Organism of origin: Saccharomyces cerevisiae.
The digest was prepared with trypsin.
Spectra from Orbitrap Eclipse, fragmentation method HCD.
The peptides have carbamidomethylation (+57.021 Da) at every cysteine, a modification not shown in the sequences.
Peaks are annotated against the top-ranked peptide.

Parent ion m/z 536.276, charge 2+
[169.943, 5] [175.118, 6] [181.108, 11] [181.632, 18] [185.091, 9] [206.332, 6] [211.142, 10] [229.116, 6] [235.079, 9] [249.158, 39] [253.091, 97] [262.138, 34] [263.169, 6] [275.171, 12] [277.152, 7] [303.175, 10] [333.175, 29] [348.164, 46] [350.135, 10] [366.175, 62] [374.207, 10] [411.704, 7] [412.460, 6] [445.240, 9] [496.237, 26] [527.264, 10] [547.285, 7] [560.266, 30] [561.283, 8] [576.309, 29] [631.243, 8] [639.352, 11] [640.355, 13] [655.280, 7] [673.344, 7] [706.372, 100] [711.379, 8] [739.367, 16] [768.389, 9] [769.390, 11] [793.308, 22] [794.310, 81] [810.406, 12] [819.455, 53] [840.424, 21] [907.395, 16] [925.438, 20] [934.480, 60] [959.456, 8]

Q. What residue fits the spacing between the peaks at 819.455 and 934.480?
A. The gap amounts to 115.025; the matching residue is aspartate (D) at residue mass 115.027.

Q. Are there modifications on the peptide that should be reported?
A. None to report.

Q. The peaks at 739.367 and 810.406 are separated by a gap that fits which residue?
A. Here the gap is 71.039, a match for alanine (A) with its residue mass of 71.037.

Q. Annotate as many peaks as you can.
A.
IP internal 211.142
DI internal 229.116
b2-H2O 235.079
LY-CO internal 249.158
b2 253.091
y2 262.138
LY internal 277.152
y3 333.175
b3-H2O 348.164
YAD internal 350.135
b3 366.175
PLY internal 374.207
PLYA internal 445.240
y4 496.237
prec-H2O^2 527.264
PLYAD internal 560.266
b5 576.309
y6 706.372
a6 711.379
b6 739.367
b7 810.406
y7 819.455
b8 925.438
y8 934.480

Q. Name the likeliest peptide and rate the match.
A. HDIPLYADK
ID confidence: 0.99
Other candidates: none found

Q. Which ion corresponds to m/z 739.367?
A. m/z 739.367 is assigned as b6, that is, the first 6 residues (HDIPLY), charge 1+.

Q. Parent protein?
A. Inorganic pyrophosphatase (IPP1, P00817), residues 31 to 39.

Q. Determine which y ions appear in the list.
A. y2, y3, y4, y6, y7 and y8.